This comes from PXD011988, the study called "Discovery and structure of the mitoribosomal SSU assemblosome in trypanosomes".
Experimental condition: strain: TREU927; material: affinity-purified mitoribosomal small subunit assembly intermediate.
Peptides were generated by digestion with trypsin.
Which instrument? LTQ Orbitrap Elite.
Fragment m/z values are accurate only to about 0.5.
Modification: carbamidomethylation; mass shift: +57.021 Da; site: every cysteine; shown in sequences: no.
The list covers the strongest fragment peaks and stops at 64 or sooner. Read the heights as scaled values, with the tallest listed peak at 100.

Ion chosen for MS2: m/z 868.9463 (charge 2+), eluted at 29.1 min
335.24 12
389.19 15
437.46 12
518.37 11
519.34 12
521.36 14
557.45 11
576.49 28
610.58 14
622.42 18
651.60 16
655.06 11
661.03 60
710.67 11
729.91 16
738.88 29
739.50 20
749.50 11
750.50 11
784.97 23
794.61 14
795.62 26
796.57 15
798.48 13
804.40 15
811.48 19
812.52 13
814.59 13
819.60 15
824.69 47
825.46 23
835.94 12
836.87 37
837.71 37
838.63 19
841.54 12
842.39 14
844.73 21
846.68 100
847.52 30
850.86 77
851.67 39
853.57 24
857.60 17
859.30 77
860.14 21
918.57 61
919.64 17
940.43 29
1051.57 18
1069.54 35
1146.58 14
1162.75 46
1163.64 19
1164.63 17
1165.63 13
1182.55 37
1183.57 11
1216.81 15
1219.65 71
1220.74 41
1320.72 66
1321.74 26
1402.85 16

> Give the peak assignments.
335.24 is y(3) | 521.36 is y(5) | 622.42 is y(6) | 918.57 is y(9) | 1162.75 is y(11) | 1219.65 is y(12) | 610.58 is y(12)²⁺ | 1320.72 is y(13) | 661.03 is y(13)²⁺ | 710.67 is y(14)²⁺ | 738.88 is y(15)²⁺ | 795.62 is y(16)²⁺ | 518.37 is b(5) | 819.60 is b(8) | 1216.81 is b(12) | 1402.85 is b(14) | 804.40 is y(8)-NH3 | 557.45 is b(6)-H2O | 389.19 is a(4) | 919.64 is y(9)+i | 1163.64 is y(11)+i | 1220.74 is y(12)+i | 1321.74 is y(13)+i

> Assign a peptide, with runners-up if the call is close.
{"FIGVTGPM[Oxidation]PQATSVSTK": "99%"}

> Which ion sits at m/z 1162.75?
Ion: y(11). m/z: 1162.75. Corresponds to the last 11 residues (PMPQATSVSTK), charge 1+.